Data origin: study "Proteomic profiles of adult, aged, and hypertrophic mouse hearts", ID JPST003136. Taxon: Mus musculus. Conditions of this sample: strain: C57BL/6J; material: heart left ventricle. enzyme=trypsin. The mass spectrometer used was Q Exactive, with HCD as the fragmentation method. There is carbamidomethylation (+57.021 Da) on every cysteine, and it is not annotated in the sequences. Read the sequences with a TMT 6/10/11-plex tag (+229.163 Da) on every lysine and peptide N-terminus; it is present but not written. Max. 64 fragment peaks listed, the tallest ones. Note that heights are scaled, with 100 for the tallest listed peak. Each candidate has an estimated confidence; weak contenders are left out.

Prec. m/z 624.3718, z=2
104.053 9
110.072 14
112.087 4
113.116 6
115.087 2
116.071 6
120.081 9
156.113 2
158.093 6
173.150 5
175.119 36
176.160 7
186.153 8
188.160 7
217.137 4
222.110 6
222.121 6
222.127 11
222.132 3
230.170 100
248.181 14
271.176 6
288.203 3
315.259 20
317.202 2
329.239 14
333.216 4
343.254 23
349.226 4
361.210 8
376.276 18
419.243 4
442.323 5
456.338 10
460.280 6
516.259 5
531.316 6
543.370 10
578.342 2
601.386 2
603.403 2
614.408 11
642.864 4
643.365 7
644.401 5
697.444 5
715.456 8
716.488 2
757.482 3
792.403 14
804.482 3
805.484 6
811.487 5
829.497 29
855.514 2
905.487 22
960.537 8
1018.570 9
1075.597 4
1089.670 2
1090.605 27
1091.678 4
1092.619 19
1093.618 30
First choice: LLSATNMLR - confident, 99%
Modifications: only the fixed ones; Precursor error: +1.6 ppm; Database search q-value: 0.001; Protein match: Isocitrate dehydrogenase [NAD] subunit, mitochondrial (Idh3b, Q91VA7); Location: 325-333; Measured neutral mass: 1246.729 Da; Order not shown by the fragments: none
Marked peaks:
- M immonium, 104.05
- R-NH3 immonium, 112.09
- y1-NH3, 158.09
- y1, 175.12
- cleaved tag, 230.17
- y2-NH3, 271.18
- y2, 288.20
- a1, 315.26
- b1, 343.25
- y3, 419.24
- b2, 456.34
- y4-NH3, 516.26
- b3, 543.37
- b4, 614.41
- b5-H2O, 697.44
- b5, 715.46
- y7, 792.40
- b6-H2O, 811.49
- b6, 829.50
- y8, 905.49
- b7, 960.54